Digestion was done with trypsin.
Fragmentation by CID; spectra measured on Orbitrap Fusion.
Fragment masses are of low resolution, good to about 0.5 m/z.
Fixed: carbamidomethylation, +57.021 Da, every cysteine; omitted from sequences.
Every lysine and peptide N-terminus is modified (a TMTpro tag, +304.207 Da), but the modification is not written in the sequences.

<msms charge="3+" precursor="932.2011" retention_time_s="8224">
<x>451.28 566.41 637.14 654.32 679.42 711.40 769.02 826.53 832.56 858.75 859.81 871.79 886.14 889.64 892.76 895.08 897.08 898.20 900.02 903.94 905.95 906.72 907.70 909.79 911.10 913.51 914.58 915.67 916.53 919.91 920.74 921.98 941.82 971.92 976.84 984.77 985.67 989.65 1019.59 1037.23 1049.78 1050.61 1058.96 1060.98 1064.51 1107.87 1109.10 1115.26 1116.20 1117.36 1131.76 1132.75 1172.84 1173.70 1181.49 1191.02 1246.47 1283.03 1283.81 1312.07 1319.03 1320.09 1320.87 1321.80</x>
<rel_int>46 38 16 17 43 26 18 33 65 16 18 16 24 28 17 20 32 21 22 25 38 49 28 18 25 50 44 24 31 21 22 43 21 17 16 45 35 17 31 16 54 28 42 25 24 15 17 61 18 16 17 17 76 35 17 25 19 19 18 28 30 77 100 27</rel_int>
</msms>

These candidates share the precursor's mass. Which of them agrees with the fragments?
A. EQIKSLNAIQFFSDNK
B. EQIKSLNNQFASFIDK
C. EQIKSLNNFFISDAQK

Candidate B: EQIKSLNNQFASFIDK. The matched b and y ions number 10 for A, 19 for B and 11 for C.

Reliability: secure, 99%
Fragment assignments: 451.28 -> y1 +K, 566.41 -> y2 +D, 679.42 -> y3 +I, 826.53 -> y4 +F, 913.51 -> y5 +S, 1131.76 -> y7 +FA, 1181.49 -> y15²⁺, 711.40 -> b7²⁺, 832.56 -> b9²⁺ +NQ, 905.95 -> b10²⁺ +F, 941.82 -> b11²⁺ +A, 1058.96 -> b13²⁺ +SF, 1115.26 -> b14²⁺ +I, 1172.84 -> b15²⁺ +D, 1049.78 -> b13-H2O²⁺, 984.77 -> y6 or b12²⁺